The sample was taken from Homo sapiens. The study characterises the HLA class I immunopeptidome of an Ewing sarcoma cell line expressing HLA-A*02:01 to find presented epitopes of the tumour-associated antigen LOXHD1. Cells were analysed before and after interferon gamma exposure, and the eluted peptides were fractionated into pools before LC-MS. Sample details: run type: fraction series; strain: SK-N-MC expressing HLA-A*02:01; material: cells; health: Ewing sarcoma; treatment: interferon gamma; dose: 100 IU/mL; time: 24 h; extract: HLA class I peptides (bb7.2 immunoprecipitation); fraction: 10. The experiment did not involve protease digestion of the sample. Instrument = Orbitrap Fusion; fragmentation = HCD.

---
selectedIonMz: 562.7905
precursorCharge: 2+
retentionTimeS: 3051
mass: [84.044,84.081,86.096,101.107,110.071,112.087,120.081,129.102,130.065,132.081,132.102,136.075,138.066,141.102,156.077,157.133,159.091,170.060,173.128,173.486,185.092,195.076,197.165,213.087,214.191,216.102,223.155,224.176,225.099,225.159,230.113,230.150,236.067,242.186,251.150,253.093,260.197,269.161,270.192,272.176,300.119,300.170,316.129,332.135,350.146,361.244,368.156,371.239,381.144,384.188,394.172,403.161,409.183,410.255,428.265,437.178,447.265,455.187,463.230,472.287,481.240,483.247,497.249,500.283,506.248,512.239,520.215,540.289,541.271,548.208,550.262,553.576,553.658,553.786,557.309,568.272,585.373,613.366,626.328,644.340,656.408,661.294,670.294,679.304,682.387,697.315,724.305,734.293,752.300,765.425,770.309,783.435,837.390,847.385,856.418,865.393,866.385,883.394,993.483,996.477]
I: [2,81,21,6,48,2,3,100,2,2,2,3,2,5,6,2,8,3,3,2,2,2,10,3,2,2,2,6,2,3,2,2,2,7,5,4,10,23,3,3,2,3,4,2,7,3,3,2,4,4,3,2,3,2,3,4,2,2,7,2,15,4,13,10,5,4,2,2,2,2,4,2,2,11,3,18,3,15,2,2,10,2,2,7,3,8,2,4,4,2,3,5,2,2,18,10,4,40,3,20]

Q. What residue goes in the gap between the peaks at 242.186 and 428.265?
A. A residue mass of 186.079, that of tryptophan (W), matches the observed gap of 186.079.

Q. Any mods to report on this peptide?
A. The answer is no.

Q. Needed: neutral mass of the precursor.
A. Computed: 1123.566 Da. Method: (m/z − 1.00728) × 2.

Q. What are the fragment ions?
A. 84.044 E-H2O immonium; 84.081 K-NH3 immonium; 86.096 L/I immonium; 101.107 a1; 110.071 H immonium; 132.102 y1; 159.091 W immonium; 185.092 internal SP; 213.087 internal PD; 214.191 a2; 224.176 b2-H2O; 225.099 internal DH-CO; 225.159 b2-NH3; 242.186 b2; 251.150 y2-H2O; 253.093 internal DH; 269.161 y2; 272.176 internal LW-CO; 300.119 internal SPD; 300.170 internal LW; 316.129 internal WE; 350.146 internal PDH; 384.188 y3; 403.161 internal WES; 410.255 b3-H2O; 428.265 b3; 437.178 internal SPDH; 463.230 y4-H2O; 481.240 y4; 550.262 y5-H2O; 553.786 parent-H2O++; 557.309 b4; 568.272 y5; 626.328 b5-H2O; 644.340 b5; 679.304 y6-H2O; 697.315 y6; 856.418 b7; 883.394 y7; 993.483 b8; 996.477 y8

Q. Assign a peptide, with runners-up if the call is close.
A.
1. KLWESPDHL - 99%

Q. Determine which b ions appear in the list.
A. b2, b3, b4, b5, b7 and b8.

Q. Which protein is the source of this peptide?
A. Treslin (TICRR, Q7Z2Z1), residues 218 to 226.